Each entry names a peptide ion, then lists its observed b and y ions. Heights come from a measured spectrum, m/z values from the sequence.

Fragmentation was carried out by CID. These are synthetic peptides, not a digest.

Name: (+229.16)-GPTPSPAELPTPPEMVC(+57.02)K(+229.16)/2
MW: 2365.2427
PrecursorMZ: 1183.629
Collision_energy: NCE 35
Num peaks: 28
376.28 40 y1
485.29 100 b3
536.31 150 y2
635.37 70 y3
669.38 190 b5
765.40 10 y11++
766.42 140 y4
837.47 100 b7
849.44 20 y13++
895.46 40 y5
941.49 40 y15++
966.51 599 b8
992.51 90 y6
1040.54 50 y17++
1079.59 699 b9
1089.56 999 y7
1190.61 30 y8
1277.69 410 b11
1287.66 869 y9
1400.75 300 y10
1529.79 40 y11
1600.83 70 y12
1697.88 190 y13
1731.88 30 b15
1784.91 10 y14
1830.95 70 b16
1881.97 100 y15
1990.98 30 b17

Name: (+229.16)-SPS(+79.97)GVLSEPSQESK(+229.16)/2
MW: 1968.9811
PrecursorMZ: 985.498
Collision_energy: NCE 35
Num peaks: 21
317.20 20 b1
376.28 60 y1
463.31 20 y2
560.79 10 y8++
592.35 10 y3
695.37 10 y11++
720.41 10 y4
737.34 30 b5
778.87 40 y12++
807.44 10 y5
827.40 30 y13++
850.43 40 b6
904.49 160 y6
937.46 999 b7
1033.54 20 y7
1066.50 20 b8
1120.57 50 y8
1233.65 40 y9
1389.74 60 y11
1556.74 20 y12
1653.79 10 y13

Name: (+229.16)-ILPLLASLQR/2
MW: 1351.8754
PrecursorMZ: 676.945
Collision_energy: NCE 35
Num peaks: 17
343.25 440 b1
344.21 40 y6++
449.28 10 y8++
456.34 490 b2
503.29 50 y4
553.39 10 b3
574.33 50 y5
666.48 120 b4
687.41 40 y6
779.56 80 b5
800.50 20 y7
850.60 100 b6
897.55 999 y8
937.63 70 b7
1010.64 480 y9
1050.71 30 b8
1178.77 70 b9

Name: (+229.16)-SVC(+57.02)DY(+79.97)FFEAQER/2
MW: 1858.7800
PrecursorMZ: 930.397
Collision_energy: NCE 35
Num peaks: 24
304.16 50 y2
317.20 180 b1
416.27 220 b2
432.22 220 y3
463.72 20 y7++
503.26 529 y4
576.30 160 b3
585.24 20 y8++
632.30 200 y5
691.33 999 b4
722.77 20 y10++
772.30 160 y11++
779.37 160 y6
934.36 40 b5
1081.43 270 b6
1169.47 919 y8
1228.49 250 b7
1284.49 130 y9
1357.54 440 b8
1428.57 300 b9
1444.52 140 y10
1543.59 130 y11
1556.63 130 b10
1685.68 260 b11

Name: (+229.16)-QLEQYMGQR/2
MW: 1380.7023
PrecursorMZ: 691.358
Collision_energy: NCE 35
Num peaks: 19
303.18 50 y2
327.66 120 y5++
358.23 919 b1
360.20 140 y3
391.68 20 y6++
456.21 10 y7++
471.31 430 b2
491.24 190 y4
512.75 30 y8++
600.36 999 b3
654.30 220 y5
728.41 639 b4
782.36 519 y6
891.48 609 b5
911.40 390 y7
1022.52 290 b6
1024.49 749 y8
1079.54 50 b7
1207.60 200 b8

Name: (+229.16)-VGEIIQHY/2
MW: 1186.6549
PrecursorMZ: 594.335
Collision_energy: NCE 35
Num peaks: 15
182.08 20 y1
319.14 260 y2
329.24 20 b1
386.26 20 b2
430.22 80 y7++
447.20 70 y3
503.80 629 b7++
515.30 70 b3
560.28 50 y4
628.39 180 b4
673.37 30 y5
741.47 280 b5
859.43 30 y7
869.53 999 b6
1006.59 30 b7

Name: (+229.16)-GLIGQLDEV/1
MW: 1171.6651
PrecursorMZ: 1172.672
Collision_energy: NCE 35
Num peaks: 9
400.28 110 b2
513.36 200 b3
570.38 90 b4
698.44 350 b5
773.40 10 y7
811.52 240 b6
886.49 10 y8
926.55 999 b7
1055.59 569 b8

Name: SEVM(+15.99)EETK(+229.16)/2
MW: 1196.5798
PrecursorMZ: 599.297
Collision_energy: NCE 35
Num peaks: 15
217.08 70 b2
316.15 80 b3
376.28 539 y1
441.73 420 y5++
463.19 200 b4
477.32 749 y2
491.26 999 y6++
555.78 50 y7++
592.23 40 b5
606.37 350 y3
721.27 310 b6
735.41 500 y4
822.32 200 b7
882.44 250 y5
981.51 30 y6

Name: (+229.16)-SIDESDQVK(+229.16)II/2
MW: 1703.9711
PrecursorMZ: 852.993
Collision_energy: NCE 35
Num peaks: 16
317.20 147 b1
430.29 147 b2
545.31 147 b3
638.35 29 y9++
674.36 382 b4
694.90 176 y10++
701.51 29 y4
730.90 558 b9++
761.39 999 b5
787.45 588 b10++
829.57 29 y5
944.60 441 y6
1031.63 59 y7
1160.67 118 y8
1275.70 176 y9
1388.78 118 y10